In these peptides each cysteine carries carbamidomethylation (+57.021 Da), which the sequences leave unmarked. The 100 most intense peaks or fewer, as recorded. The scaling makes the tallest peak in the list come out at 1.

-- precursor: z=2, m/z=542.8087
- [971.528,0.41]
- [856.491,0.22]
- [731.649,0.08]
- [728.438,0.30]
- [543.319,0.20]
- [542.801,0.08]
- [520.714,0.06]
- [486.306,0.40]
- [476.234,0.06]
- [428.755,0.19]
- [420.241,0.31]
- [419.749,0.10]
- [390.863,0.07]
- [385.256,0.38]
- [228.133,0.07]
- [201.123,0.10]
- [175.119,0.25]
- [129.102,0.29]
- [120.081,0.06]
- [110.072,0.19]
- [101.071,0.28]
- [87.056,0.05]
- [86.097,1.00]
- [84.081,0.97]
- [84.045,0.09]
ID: IDQK(+114.04)TPLR
Certainty: almost certain
Elemental formula: C46H81N15O15; Monoisotopic mass: 1083.6037 Da; Precursor mass error: -0.7 ppm; Explained intensity: 65%; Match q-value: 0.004; From protein: tRNA pseudouridine synthase Pus10 (Pus10, Q9D3U0); Species: Mus musculus; Precursor neutral mass: 1083.603 Da
Annotated peaks: 175.12 = y1 | 385.26 = y3 | 486.31 = y4 | 728.44 = y5 | 856.49 = y6 | 428.76 = y6++ | 971.53 = y7 | 419.75 = y6-H2O++ | 420.24 = y6-NH3++ | 201.12 = a2 | 84.05 = imm(Q-NH3) | 86.10 = imm(L/I) | 101.07 = imm(Q)

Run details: The origin of the sample is Mus musculus. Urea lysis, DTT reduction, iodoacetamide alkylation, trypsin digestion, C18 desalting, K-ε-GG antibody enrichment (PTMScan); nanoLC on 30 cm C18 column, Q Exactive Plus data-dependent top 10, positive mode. Recorded for this sample: material: macrophages; treatment: lipopolysaccharide; extract: K-ε-GG ubiquitin remnant peptide enrichment. Peptides were produced with trypsin as the protease. Dissociation method: HCD.